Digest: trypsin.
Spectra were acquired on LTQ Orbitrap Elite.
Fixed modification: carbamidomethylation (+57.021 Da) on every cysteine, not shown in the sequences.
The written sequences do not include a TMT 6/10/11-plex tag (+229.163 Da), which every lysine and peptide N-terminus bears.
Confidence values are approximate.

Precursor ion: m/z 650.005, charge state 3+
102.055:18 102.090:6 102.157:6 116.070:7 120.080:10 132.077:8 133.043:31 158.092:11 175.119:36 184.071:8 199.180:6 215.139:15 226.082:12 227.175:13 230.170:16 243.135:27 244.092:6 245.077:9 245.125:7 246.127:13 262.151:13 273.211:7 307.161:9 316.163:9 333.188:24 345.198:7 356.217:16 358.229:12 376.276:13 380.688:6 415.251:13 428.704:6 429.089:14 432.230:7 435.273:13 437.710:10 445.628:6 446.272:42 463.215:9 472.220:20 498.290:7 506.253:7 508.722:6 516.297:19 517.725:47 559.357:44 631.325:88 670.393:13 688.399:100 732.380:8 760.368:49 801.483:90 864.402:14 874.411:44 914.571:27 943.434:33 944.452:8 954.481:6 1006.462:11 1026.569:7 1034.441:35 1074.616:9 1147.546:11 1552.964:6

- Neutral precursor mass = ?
  Applying (m/z − 1.00728) × 3 yields 1946.993 Da.

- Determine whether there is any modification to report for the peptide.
  No, nothing to report.

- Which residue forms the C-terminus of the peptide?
  R = arginine.

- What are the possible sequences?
  GAGTDENCLIEILASR
Certainty: 99%
Alternative assignments: -

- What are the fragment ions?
  m/z 102.055: immonium E
m/z 133.043: immonium C(cam)
m/z 158.092: y1-NH3
m/z 175.119: y1
m/z 199.180: int(LI-CO)
m/z 215.139: int(IE-CO)
m/z 226.082: int(EN-H2O)
m/z 227.175: int(LI)
m/z 230.170: cleaved tag
m/z 243.135: int(IE)
m/z 244.092: int(EN)
m/z 245.077: int(DE)
m/z 245.125: y2-NH3
m/z 262.151: y2
m/z 316.163: y3-NH3
m/z 333.188: y3
m/z 356.217: int(LIE)
m/z 358.229: b2
m/z 415.251: b3
m/z 446.272: y4
m/z 498.290: b4-H2O
m/z 516.297: b4
m/z 559.357: y5
m/z 631.325: b5
m/z 670.393: y6-H2O
m/z 688.399: y6
m/z 760.368: b6
m/z 801.483: y7
m/z 874.411: b7
m/z 914.571: y8
m/z 1034.441: b8

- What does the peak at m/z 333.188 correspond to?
  Peak m/z 333.188 -> y3: the last 3 residues (ASR), charge 1+.